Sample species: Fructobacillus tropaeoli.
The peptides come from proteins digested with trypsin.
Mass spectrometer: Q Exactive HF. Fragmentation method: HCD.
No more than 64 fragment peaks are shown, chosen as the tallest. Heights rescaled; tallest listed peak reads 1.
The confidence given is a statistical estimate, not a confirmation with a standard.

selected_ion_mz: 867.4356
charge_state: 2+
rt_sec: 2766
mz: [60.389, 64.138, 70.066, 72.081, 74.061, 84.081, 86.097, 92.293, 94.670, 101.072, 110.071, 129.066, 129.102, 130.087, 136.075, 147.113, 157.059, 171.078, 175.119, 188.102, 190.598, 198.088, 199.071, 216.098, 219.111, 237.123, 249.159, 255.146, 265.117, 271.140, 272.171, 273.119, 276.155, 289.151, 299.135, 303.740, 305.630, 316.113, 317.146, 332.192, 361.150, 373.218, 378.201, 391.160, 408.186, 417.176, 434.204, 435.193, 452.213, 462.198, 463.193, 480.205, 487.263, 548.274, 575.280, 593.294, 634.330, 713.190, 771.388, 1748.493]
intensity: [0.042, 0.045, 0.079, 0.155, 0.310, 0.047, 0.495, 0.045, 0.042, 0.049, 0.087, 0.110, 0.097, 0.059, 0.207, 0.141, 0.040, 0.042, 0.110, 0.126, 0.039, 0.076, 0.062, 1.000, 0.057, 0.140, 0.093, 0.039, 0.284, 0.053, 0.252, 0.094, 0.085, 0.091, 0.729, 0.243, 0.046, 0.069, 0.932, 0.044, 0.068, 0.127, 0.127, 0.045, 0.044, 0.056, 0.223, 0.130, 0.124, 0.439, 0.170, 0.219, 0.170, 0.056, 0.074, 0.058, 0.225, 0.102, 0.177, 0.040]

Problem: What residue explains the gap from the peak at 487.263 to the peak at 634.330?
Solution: The residue mass of phenylalanine (F) is 147.068, which matches the gap of 147.067.

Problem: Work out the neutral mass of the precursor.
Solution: The expression (m/z − 1.00728) × 2 evaluates to 1732.857 Da.

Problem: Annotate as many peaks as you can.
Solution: imm P at 70.066, a1 at 74.061, imm L/I at 86.097, int AG-CO at 101.072, imm H at 110.071, int AG at 129.066, imm Y at 136.075, y1 at 175.119, a2 at 188.102, b2-H2O at 198.088, b2-NH3 at 199.071, b2 at 216.098, int TY-CO at 237.123, y2-NH3 at 255.146, int TY at 265.117, y2 at 272.171, a3 at 289.151, b3-H2O at 299.135, b3 at 317.146, y3 at 373.218, int TYI at 378.201, a4 at 452.213, b4-H2O at 462.198, b4 at 480.205, y4 at 487.263, b5-H2O at 575.280, b5 at 593.294, y5 at 634.330, y6 at 771.388

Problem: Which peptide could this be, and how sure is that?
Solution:
  TNTYIAGELHFNTPR	0.99

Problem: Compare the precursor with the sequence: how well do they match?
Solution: Calc. m/z 867.4339, error +1.9 ppm.

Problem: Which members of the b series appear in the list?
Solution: b2, b3, b4 and b5.

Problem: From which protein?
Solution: Glucose-6-phosphate 1-dehydrogenase (zwf, A0ABN9YYD4), residues 312 to 326.